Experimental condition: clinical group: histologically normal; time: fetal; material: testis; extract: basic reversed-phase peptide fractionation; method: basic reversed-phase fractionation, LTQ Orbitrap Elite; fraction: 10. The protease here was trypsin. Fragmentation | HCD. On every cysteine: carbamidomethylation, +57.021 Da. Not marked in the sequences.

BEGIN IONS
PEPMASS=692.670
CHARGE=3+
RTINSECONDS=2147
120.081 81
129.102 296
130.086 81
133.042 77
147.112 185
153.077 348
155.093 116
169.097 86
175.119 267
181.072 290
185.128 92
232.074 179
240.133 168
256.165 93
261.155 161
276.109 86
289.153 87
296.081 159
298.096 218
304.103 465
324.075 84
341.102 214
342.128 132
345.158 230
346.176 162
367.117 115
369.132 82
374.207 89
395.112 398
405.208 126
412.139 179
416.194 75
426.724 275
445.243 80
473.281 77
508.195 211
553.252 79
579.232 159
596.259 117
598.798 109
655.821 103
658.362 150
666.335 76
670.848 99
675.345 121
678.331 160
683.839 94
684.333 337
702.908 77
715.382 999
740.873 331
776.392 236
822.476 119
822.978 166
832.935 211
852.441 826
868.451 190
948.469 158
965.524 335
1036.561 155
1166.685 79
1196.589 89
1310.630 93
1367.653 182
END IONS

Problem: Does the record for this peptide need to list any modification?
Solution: Affirmative: carbamylation on the N-terminus.

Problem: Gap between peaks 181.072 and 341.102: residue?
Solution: That is a gap of 160.030, so it matches cysteine (C) with carbamidomethylation (residue mass 160.031).

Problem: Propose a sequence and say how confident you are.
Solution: [Carbamyl]-HCALALGNCALHGGQAVQR
Certainty: secure

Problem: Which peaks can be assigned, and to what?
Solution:
| m/z | ion |
|---|---|
| 175.119 | y1 |
| 473.281 | y4 |
| 658.362 | y6 |
| 715.382 | y7 |
| 852.441 | y8 |
| 426.724 | y8(2+) |
| 965.524 | y9 |
| 1036.561 | y10 |
| 1196.589 | y11 |
| 598.798 | y11(2+) |
| 1310.630 | y12 |
| 655.821 | y12(2+) |
| 1367.653 | y13 |
| 684.333 | y13(2+) |
| 740.873 | y14(2+) |
| 776.392 | y15(2+) |
| 832.935 | y16(2+) |
| 868.451 | y17(2+) |
| 948.469 | y18(2+) |
| 181.072 | b1 |
| 341.102 | b2 |
| 412.139 | b3 |
| 596.259 | b5 |
| 153.077 | a1 |
| 185.128 | internal AL |
| 232.074 | internal CA |
| 256.165 | internal ALA |
| 345.158 | internal CAL |
| 416.194 | internal CALA |
| 133.042 | C(cam) immonium |

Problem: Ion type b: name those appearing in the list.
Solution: b1, b2, b3 and b5.

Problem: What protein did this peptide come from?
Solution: NAD(+) hydrolase SARM1 (SARM1, Q6SZW1), residues 225 to 243.

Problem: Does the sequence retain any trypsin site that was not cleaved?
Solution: Count: 0.